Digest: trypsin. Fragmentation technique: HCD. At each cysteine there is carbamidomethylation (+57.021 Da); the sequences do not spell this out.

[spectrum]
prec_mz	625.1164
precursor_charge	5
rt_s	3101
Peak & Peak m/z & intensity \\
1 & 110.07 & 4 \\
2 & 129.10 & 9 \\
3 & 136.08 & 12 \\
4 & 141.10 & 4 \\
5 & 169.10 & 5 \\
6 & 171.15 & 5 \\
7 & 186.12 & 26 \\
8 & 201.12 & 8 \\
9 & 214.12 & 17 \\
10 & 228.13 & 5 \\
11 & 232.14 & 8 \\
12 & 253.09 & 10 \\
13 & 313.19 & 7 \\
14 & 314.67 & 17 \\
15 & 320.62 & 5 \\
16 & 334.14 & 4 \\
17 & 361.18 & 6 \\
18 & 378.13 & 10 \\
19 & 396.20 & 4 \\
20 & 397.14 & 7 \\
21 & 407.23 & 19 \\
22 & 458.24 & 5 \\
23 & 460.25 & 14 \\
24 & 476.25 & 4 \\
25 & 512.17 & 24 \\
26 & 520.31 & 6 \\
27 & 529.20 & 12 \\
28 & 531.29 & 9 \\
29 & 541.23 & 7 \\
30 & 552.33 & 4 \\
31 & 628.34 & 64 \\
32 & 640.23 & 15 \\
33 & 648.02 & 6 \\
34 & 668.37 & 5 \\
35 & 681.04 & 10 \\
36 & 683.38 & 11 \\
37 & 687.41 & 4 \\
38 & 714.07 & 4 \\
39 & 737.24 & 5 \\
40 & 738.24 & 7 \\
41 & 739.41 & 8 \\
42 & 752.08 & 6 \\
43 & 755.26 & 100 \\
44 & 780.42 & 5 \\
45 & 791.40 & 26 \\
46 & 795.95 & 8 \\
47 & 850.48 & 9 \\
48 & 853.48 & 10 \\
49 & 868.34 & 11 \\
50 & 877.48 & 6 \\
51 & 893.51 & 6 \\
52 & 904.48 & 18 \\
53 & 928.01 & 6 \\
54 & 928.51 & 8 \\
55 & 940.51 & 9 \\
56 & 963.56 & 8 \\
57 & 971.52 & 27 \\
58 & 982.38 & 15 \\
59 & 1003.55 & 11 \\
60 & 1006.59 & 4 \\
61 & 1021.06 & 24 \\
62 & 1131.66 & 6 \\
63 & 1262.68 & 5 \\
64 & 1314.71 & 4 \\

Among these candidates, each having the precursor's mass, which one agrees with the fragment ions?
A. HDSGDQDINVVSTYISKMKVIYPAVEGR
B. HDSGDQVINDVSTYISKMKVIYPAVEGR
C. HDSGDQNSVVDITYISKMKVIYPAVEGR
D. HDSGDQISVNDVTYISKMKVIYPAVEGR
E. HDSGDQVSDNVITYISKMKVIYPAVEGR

Best fit: A
The b and y ion matches total 32 for A, 26 for B, 21 for C, 21 for D and 21 for E.

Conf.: very high, 99%
Ions assigned: 755.26 = b7; 628.34 = y6; 971.52 = y17^2; 186.12 = internal NV-CO; 791.40 = y7; 512.17 = b5; 1021.06 = y18^2; 904.48 = y8; 314.67 = y6^2; 214.12 = internal NV; 640.23 = b6; 982.38 = b9; 460.25 = y4; 136.08 = immonium Y; 1003.55 = y9; 868.34 = b8; 253.09 = b2; 681.04 = y18^3; 378.13 = b7^2; 531.29 = y5; 232.14 = y2; 928.51 = y16^2 isotope; 795.95 = y14^2; 201.12 = internal IS; 739.41 = y13^2; 313.19 = internal NVV; 397.14 = b4; 541.23 = b10^2; 361.18 = y3; 877.48 = y15^2; 752.08 = y20^3; 928.01 = y16^2; 648.02 = y17^3; 1131.66 = y10; 228.13 = internal IN; 169.10 = internal PA; 737.24 = b7-H2O; 1262.68 = y11; 320.62 = b6^2; 110.07 = immonium H; 141.10 = internal PA-CO; 396.20 = y7^2; 714.07 = y19^3